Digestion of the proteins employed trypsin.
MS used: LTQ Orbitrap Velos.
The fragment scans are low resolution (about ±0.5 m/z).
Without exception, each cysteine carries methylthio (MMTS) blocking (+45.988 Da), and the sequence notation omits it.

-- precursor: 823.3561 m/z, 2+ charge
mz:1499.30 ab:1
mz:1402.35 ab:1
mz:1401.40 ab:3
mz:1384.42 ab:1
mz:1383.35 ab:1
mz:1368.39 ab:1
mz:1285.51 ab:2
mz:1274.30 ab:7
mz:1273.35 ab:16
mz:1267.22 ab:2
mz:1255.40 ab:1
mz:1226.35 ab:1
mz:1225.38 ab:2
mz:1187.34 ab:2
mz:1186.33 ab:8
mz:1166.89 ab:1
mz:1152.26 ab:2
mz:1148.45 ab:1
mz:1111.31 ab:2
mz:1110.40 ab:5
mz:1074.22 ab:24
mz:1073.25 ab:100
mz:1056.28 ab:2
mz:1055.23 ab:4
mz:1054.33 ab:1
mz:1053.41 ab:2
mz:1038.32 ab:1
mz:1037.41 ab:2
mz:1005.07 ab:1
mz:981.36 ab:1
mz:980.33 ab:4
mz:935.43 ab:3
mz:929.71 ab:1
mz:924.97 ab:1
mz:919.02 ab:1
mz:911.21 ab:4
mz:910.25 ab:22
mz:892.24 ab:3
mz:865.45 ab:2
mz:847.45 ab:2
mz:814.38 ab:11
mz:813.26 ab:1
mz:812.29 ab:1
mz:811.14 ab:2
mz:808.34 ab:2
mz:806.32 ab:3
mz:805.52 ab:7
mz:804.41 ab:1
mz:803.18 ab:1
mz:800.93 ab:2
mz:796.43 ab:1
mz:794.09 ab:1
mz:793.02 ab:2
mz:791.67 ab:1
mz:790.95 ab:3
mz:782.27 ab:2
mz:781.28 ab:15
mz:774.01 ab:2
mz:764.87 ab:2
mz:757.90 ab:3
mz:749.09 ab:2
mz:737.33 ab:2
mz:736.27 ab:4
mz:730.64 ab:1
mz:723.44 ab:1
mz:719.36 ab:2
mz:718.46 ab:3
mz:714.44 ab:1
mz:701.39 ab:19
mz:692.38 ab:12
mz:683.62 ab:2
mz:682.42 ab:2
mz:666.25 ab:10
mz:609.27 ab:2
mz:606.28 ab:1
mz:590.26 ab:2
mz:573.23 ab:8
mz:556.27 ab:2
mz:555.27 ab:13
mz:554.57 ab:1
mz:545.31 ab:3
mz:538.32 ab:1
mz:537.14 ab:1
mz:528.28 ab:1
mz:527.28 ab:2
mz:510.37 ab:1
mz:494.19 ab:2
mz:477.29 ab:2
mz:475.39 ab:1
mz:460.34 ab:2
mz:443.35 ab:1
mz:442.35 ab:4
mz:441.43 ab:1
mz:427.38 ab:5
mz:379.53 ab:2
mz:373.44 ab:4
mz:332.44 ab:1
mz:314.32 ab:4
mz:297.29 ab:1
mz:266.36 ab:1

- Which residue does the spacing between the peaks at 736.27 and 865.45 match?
  Gap: 129.18 | Match: glutamate (E) | Residue mass: 129.04

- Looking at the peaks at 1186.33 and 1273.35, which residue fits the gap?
  It works out to 87.02, which fits serine (S) (residue mass 87.03).

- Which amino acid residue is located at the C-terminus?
  The residue is lysine (K).

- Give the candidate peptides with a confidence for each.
  MLQSIYEDGDDTMK 99%

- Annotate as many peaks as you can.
    1073.25 y9
  1074.22 y9 isotope
  910.25 y8
  701.39 y12 2+
  1273.35 y11
  781.28 y7
  555.27 b5-H2O
  692.38 y12-H2O 2+
  814.38 p-H2O 2+
  666.25 y6
  1186.33 y10
  573.23 b5
  1274.30 y11 isotope
  980.33 b8
  736.27 b6
  1055.23 y9-H2O
  911.21 y8 isotope
  718.46 b6-H2O
  757.90 y13 2+
  545.31 a5
  892.24 y8-H2O
  1401.40 y12
  865.45 b7
  1037.41 b9
  782.27 y7 isotope
  1187.34 y10 isotope
  847.45 b7-H2O
  494.19 y4
  737.33 b6 isotope
  981.36 b8 isotope
  1038.32 b9 isotope
  1402.35 y12 isotope

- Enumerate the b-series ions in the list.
  b5, b6, b7, b8 and b9.

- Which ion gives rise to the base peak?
  You are looking at y9 at m/z 1073.25, which corresponds to the last 9 residues (YEDGDDTMK), charge 1+.

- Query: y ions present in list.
  y4, y6, y7, y8, y9, y10, y11, y12 and y13.

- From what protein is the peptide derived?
  Calcyclin-binding protein (BEMITA_LOCUS4560, A0A9P0C942), residues 196 to 209.